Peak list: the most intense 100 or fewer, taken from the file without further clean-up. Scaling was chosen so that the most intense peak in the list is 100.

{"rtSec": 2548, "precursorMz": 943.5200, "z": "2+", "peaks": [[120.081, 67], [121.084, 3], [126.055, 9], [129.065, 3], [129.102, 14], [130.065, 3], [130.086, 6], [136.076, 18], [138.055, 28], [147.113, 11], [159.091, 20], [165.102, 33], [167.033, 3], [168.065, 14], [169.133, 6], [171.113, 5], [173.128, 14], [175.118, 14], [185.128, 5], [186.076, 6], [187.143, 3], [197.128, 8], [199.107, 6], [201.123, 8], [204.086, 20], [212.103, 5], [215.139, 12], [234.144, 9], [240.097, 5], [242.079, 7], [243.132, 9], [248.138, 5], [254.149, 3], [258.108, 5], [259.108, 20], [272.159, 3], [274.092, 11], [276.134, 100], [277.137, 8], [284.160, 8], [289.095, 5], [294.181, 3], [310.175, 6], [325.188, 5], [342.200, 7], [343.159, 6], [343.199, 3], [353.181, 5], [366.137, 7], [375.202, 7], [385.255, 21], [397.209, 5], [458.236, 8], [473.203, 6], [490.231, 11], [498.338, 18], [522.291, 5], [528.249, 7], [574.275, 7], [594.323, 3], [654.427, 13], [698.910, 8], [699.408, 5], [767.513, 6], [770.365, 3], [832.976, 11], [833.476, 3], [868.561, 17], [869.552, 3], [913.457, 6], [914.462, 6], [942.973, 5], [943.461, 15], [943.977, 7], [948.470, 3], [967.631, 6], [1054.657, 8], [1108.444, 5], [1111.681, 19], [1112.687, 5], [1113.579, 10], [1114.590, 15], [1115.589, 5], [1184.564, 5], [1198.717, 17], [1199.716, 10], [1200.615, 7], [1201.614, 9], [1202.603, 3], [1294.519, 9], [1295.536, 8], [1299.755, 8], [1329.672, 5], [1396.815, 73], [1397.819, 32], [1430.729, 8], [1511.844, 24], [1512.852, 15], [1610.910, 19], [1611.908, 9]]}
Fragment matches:
175.118 → y1+ +R
385.255 → y3+ +PL
498.338 → y4+ +L
654.427 → y6+ +GV
767.513 → y7+ +L
868.561 → y8+ +T
967.631 → y9+ +V
1054.657 → y10+ +S
1111.681 → y11+ +G
1198.717 → y12+ +S
1299.755 → y13+ +T
1396.815 → y14+ +P
698.910 → y14++
1511.844 → y15+ +D
1610.910 → y16+ +V
276.134 → b2+ +FQ
375.202 → b3+ +V
490.231 → b4+ +D
259.108 → b2-NH3+
473.203 → b4-NH3+
248.138 → a2+
171.113 → int LG
173.128 → int VT-CO
187.143 → int TL-CO
197.128 → int TL-H2O
199.107 → int PT
201.123 → int VT
215.139 → int TL
254.149 → int TLG-H2O
272.159 → int TLG
343.159 → int QVD
120.081 → imm. F
121.084 → imm. F 13C
277.137 → b2+ 13C
699.408 → y14++ 13C
1112.687 → y11+ 13C
1199.716 → y12+ 13C
1397.819 → y14+ 13C
1512.852 → y15+ 13C
1611.908 → y16+ 13C
ID: FQVDPTSGSVTLGVLPLR
Certainty: 0.99
Calculated monoisotopic mass: 1885.0309 Da
Mass error: -2.9 ppm
Share of listed intensity explained: 57%
Backbone bonds with an ion: 14 of 17
Source protein: Cadherin-16 (CDH16, O75309)
Position in protein: 391-408

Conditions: Derived from Homo sapiens. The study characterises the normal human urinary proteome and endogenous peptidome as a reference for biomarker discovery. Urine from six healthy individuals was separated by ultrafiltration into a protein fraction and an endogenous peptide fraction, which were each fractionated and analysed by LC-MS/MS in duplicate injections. Conditions of this sample: material: urine; clinical group: healthy; extract: protein fraction (ultrafiltration retentate, digested); fraction: fraction 3-5; method: LC-MS/MS, Q Exactive. Fragmentation mode: HCD.